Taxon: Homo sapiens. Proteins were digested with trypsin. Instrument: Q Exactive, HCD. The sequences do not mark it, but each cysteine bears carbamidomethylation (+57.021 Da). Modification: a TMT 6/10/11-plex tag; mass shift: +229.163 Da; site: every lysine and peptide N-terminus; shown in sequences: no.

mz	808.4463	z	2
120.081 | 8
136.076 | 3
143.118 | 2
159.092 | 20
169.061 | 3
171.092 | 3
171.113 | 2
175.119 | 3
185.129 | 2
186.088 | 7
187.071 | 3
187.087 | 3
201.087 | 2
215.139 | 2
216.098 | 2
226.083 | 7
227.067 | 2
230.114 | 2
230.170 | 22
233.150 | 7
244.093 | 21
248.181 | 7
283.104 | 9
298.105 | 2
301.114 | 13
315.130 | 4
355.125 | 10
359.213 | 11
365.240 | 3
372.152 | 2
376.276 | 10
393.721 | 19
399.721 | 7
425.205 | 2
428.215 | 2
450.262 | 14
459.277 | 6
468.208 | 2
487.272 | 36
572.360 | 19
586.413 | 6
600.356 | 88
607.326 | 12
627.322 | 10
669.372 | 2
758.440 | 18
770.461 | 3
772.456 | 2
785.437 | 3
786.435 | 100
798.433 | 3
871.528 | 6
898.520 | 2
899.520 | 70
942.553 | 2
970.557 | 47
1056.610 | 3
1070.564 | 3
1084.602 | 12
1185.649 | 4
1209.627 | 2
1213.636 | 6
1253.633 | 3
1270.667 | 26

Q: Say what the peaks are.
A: b4 = 786.435, b3 = 600.356, b5 = 899.520, b6 = 970.557, b2 = 487.272, b9 = 1270.667, intact tag = 230.170, internal-NE = 244.093, immonium W = 159.092, a3 = 572.360, a4 = 758.440, internal-NEG = 301.114, b7 = 1084.602, b1 = 359.213, internal-NEG-H2O = 283.104, y2 = 233.150, internal-AN = 186.088, internal-NE-H2O = 226.083, a5 = 871.528, b8 = 1213.636, a2 = 459.277, internal-ANE = 315.130, a8 = 1185.649, a7 = 1056.610, b9-NH3 = 1253.633, internal-EG = 187.071, internal-EG-H2O = 169.061, internal-LANE = 428.215, internal-ANEG = 372.152, internal-GL = 171.113, internal-NE-CO = 216.098, y2-H2O = 215.139, internal-GL-CO = 143.118, internal-LA = 185.129

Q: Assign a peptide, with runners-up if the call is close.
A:
1) EQLWLANEGLIT 0.99

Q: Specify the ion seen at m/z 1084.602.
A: That peak, m/z 1084.602, is b7: the first 7 residues (EQLWLAN), charge 1+.

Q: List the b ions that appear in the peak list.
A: b1, b2, b3, b4, b5, b6, b7, b8 and b9.

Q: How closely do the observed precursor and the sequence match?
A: Calculated m/z: 808.4483; error: -2.5 ppm.